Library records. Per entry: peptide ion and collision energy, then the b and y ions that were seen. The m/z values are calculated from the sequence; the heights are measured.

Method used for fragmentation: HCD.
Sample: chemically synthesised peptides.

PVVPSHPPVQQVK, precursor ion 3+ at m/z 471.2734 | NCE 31
147.113  208 y1
197.128  861 b2
246.181  56 y2
296.197  257 b3
301.187  76 y5++
309.174  137 b6++
349.713  122 y6++
357.700  31 b7++
374.240  48 y3
398.240  999 y7++
455.761  39 b9++
466.769  218 y8++
480.282  73 b5
502.298  54 y4
510.285  70 y9++
519.790  32 b10++
558.812  858 y10++
583.819  17 b11++
601.367  30 y5
608.346  666 y11++
617.341  146 b6
657.880  147 y12++
698.420  341 y6
714.393  27 b7
795.472  842 y7
932.531  23 y8
1019.563  26 y9
1116.616  37 y10

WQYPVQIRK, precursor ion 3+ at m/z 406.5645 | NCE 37
147.113  87 y1
208.653  7 y3++
272.682  15 y4++
303.214  156 y2
315.145  351 b2
322.216  48 y5++
370.742  367 y6++
416.298  197 y3
452.274  17 y7++
478.208  118 b3
544.357  999 y4
575.261  21 b4
643.425  467 y5
740.478  599 y6
903.541  13 y7

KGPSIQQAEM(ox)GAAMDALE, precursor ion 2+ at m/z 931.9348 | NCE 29
148.060  325 y1
186.124  36 b2
261.145  515 y2
332.182  80 y3
370.208  41 b4
447.209  54 y4
470.248  62 b9++
483.293  336 b5
543.766  187 b10++
572.277  430 b11++
578.249  52 y5
607.795  689 b12++
611.351  319 b6
643.314  900 b13++
708.834  178 b14++
739.410  325 b7
766.348  999 b15++
801.866  379 b16++
810.447  384 b8
924.380  80 y9
939.489  509 b9
1086.525  208 b10
1143.546  96 b11
1214.583  274 b12
1285.620  220 b13
1416.661  74 b14